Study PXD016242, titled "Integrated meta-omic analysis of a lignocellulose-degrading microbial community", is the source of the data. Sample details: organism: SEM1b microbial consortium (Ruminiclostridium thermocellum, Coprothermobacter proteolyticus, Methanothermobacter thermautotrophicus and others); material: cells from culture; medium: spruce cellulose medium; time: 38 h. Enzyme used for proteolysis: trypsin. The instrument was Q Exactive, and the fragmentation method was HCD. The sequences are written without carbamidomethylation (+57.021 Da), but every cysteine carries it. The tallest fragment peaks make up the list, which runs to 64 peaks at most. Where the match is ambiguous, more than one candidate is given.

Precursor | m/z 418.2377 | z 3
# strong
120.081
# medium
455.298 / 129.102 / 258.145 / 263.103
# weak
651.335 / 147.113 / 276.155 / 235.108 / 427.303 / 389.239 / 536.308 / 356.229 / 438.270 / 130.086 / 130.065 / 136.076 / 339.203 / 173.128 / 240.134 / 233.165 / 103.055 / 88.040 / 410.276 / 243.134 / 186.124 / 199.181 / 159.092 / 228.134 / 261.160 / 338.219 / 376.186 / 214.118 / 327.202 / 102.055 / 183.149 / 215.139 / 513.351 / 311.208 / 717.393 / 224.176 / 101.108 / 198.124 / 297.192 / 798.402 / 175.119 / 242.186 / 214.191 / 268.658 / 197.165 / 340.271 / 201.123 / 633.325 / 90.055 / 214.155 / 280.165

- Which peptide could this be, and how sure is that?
  #1 KLNVFDFLEK, 99%

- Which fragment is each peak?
  - 88.04: imm. D
- 101.11: a1
- 102.06: imm. E
- 120.08: imm. F
- 129.10: y1-H2O
- 130.09: y1-NH3
- 147.11: y1
- 186.12: internal-NV-CO
- 214.12: internal-NV
- 214.19: a2
- 215.14: internal-LE-CO
- 224.18: b2-H2O
- 228.13: internal-LN
- 233.17: internal-FL-CO
- 235.11: internal-FD-CO
- 242.19: b2
- 243.13: internal-LE
- 258.15: y2-H2O
- 261.16: internal-FL
- 263.10: internal-FD
- 268.66: y4++
- 276.16: y2
- 327.20: internal-LNV
- 338.22: b3-H2O
- 339.20: b3-NH3
- 356.23: b3
- 376.19: internal-DFL
- 389.24: y3
- 427.30: a4
- 438.27: b4-NH3
- 455.30: b4
- 536.31: y4
- 633.33: y5-H2O
- 651.34: y5
- 717.39: b6
- 798.40: y6

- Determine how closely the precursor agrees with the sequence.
  The expected m/z is 418.2361, making the error +3.9 ppm.

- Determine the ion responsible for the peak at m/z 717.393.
  m/z 717.393 is due to b6, that is, the first 6 residues (KLNVFD), charge 1+.

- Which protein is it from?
  NADP-dependent oxidoreductase domain protein (Cst_c10160, L7VMX5, Thermoclostridium stercorarium), residues 132 to 141.